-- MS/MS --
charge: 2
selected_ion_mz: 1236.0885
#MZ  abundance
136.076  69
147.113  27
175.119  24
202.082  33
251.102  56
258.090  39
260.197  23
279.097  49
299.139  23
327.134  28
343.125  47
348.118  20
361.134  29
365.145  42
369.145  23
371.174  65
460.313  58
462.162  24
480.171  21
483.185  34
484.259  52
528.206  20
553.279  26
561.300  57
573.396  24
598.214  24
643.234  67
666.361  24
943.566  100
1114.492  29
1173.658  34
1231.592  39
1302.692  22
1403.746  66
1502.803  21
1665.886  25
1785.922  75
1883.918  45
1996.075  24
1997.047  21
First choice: DYSNYYYVTETEPC(+57.02)IISIIK (almost certain, 99%)
Modified residues: carbamidomethylation on C14; Cleavages seen: 13 of 19; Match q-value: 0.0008; Measured neutral mass: 2470.162 Da
Assignments:
ion	m/z
Y immonium	136.076
y_1	147.113
internal SN	202.082
a_2	251.102
internal PC(+57.02)	258.090
y_2	260.197
b_2	279.097
internal YY-CO	299.139
internal YY	327.134
b_3-H2O	348.118
internal YSN	365.145
internal PC(+57.02)I	371.174
y_4	460.313
b_4-H2O	462.162
b_4	480.171
internal PC(+57.02)II	484.259
internal YSNY	528.206
y_5	573.396
b_5	643.234
y_8	943.566
y_10	1173.658
y_11	1302.692
y_12	1403.746
y_13	1502.803
y_14	1665.886

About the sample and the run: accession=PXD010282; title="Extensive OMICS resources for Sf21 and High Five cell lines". Species listed for the study: Spodoptera frugiperda and Trichoplusia ni. Recorded for this sample: strain: Sf21; material: cells; extract: tryptic peptides, high pH reversed-phase prefractionated; method: MaxQuant Andromeda peak list, HCD FTMS. The proteins were cleaved with trypsin. Note that fragments of known charge are reported as if singly charged.